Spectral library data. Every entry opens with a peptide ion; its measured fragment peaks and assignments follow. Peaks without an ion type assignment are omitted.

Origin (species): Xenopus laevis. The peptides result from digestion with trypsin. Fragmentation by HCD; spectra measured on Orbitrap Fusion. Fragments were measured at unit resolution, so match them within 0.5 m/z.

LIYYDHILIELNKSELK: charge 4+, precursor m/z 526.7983
- [129.16 37.8] "y(1)-H2O"
- [136.17 87.2] "imm Y"
- [147.09 28.2] "y(1)"
- [199.21 100.0] "a(2)"
- [260.18 19.5] "y(2)"
- [362.17 19.1] "a(3)"
- [416.22 19.6] "y(7)++"
- [476.16 50.1] "y(4)"
- [477.18 14.5] "y(4) 13C"
- [626.97 38.8] "y(15)+++"
- [718.43 23.9] "y(6)"
- [777.40 17.3] "a(6)"
- [805.39 28.1] "b(6)"
- [831.42 15.9] "y(7)"
- [960.45 15.4] "y(8)"
Confidence: near certain, 99%

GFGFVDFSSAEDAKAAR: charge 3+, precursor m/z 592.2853
- [120.19 35.2] "imm F"
- [177.15 100.0] "a(2)"
- [205.15 38.9] "b(2)"
- [380.83 29.3] "y(7)++"
- [503.29 30.6] "y(10)++"
- [516.36 32.4] "y(5)"
- [634.46 49.6] "y(12)++"
- [684.12 32.9] "y(13)++"
- [729.81 25.0] "b(14)++"
- [760.42 26.7] "y(7)"
- [813.42 21.1] "y(8)-H2O"
- [831.33 28.8] "y(8)"
- [839.29 25.8] "b(8)-H2O"
- [918.33 48.2] "y(9)"
- [1005.47 42.6] "y(10)"
- [1006.49 29.3] "y(10) 13C"
- [1267.50 21.1] "y(12)"
Confidence: near certain, 99%

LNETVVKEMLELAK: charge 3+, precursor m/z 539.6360
- [129.07 76.9] "y(1)-H2O"
- [147.06 43.1] "y(1)"
- [200.22 25.3] "a(2) or y(2)-H2O"
- [218.20 36.1] "y(2)"
- [228.07 46.4] "b(2)"
- [331.23 42.6] "y(3)"
- [460.21 28.9] "y(4)"
- [481.44 36.6] "y(8)++"
- [573.22 30.9] "y(5)"
- [630.99 56.1] "y(11)++"
- [695.19 56.2] "y(12)++"
- [704.44 42.3] "y(6)"
- [743.49 27.0] "y(13)-H2O++"
- [752.44 90.0] "y(13)++"
- [833.41 100.0] "y(7)"
- [961.53 78.1] "y(8)"
- [962.52 34.1] "y(8) 13C"
- [1060.57 37.7] "y(9)"
- [1061.48 21.6] "y(9) 13C"
- [1159.77 21.2] "y(10)"
Confidence: near certain, 99%

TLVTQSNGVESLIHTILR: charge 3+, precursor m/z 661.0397
- [175.09 19.6] "y(1)"
- [187.11 100.0] "a(2)"
- [201.16 19.7] "y(3)++"
- [215.16 69.9] "b(2)"
- [272.19 19.7] "b(5)++"
- [314.17 14.8] "b(3)"
- [502.24 17.2] "y(4)"
- [590.96 16.8] "y(10)++"
- [619.52 15.9] "y(11)++"
- [639.26 36.1] "y(5)"
- [720.05 32.1] "y(13)++"
- [834.70 30.7] "y(15)++"
- [865.56 25.5] "y(7)"
- [884.19 18.3] "y(16)++"
- [934.69 13.3] "y(8)-H2O"
- [952.54 18.4] "y(8)"
- [1081.64 23.6] "y(9)"
- [1082.46 14.9] "y(9) 13C"
- [1237.62 18.2] "y(11)"
Confidence: near certain, 99%

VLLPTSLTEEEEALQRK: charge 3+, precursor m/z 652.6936
- [129.04 59.3] "y(1)-H2O"
- [147.07 27.3] "y(1)"
- [185.16 73.2] "a(2)"
- [212.21 19.6] "b(4)++"
- [213.17 90.2] "b(2)"
- [431.02 28.9] "y(3)"
- [544.63 51.2] "y(14)+++ or y(4)"
- [607.68 17.3] "y(10)-H2O++"
- [717.21 19.4] "y(12)++"
- [767.50 54.2] "y(13)++"
- [807.10 18.6] "y(14)-H2O++"
- [816.06 100.0] "y(14)++"
- [1002.39 22.4] "y(8)"
- [1232.51 20.3] "y(10)"
Confidence: near certain, 99%